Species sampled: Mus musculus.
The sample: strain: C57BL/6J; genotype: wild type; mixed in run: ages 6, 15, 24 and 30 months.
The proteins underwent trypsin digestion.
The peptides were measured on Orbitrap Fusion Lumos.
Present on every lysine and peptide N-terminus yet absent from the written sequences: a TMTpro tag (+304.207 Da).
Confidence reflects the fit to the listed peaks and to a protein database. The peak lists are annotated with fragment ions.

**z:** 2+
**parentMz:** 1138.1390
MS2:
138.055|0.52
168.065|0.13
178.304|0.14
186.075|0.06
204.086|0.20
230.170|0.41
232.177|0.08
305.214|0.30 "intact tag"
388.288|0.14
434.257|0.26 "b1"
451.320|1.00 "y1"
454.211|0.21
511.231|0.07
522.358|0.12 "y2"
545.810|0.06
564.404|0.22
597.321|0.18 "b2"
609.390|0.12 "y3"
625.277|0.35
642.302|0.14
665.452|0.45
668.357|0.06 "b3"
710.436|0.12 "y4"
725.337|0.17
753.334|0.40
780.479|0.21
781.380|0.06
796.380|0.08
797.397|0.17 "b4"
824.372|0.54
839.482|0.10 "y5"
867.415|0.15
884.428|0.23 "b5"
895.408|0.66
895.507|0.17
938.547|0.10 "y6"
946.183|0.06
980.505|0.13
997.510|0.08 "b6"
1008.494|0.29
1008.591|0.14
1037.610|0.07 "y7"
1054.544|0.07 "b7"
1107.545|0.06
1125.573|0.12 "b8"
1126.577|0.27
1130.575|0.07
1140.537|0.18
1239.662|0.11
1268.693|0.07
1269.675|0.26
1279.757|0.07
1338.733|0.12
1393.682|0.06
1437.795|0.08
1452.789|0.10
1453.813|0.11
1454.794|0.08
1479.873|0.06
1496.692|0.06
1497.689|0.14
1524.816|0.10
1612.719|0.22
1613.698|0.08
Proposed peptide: EYAESIGAIVVETSAK
Chance of being right: 0.99
Formula: C89[13C]14H169N19[15N]4O33
Error: +1.3 ppm
Intensity explained: 27%
Protein match: Ras-related protein Rab-31 (Rab31, Q921E2)
Protein positions: 136-151
Organism: Mus musculus
Measured neutral mass: 2274.263 Da